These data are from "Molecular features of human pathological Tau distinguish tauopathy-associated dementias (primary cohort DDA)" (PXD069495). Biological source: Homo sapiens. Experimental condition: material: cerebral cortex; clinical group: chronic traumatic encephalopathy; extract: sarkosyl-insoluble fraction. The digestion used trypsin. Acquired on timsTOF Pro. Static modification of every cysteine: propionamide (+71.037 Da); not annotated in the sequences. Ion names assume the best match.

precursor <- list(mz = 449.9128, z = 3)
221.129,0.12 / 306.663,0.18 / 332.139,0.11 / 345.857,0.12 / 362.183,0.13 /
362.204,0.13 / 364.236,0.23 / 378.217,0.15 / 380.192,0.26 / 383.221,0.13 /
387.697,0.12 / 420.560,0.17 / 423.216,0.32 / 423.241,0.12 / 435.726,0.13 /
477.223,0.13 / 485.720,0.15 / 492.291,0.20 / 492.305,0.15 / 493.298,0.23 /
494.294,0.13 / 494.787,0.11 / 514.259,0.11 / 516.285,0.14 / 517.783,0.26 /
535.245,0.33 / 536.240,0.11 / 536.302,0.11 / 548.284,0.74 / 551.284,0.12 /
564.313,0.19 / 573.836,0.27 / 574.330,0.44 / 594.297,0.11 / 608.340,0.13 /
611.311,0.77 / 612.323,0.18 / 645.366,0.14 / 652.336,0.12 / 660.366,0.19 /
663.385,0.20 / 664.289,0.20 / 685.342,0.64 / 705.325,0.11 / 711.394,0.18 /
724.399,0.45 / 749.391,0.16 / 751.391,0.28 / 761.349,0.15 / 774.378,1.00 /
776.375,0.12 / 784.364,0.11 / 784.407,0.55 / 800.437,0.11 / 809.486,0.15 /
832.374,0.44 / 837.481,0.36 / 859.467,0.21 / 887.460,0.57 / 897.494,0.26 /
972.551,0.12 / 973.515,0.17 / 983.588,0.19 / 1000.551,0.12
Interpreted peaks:
  362.204 y3+
  548.284 y4+
  685.342 y5+
  784.407 y6+
  897.494 y7+
  517.783 y8++
  574.330 y9++
  383.221 y9+++
  564.313 b5+
  663.385 b6+
  800.437 b7+
  645.366 b6-H2O+
  362.183 internal ELH-H2O
  364.236 internal LHL
  380.192 internal ELH
  423.216 internal VHW
  536.302 internal LVHW
Putative peptide: AELHLVHWNTK
Confidence in the match: near certain
PTMs: none
Calculated monoisotopic mass: 1346.7095 Da
Error: +5.2 ppm
Share of listed intensity explained: 33%
Bond coverage: 7 of 10
Measured neutral mass: 1346.717 Da
Order not shown by the fragments: A1-E2, N9-K11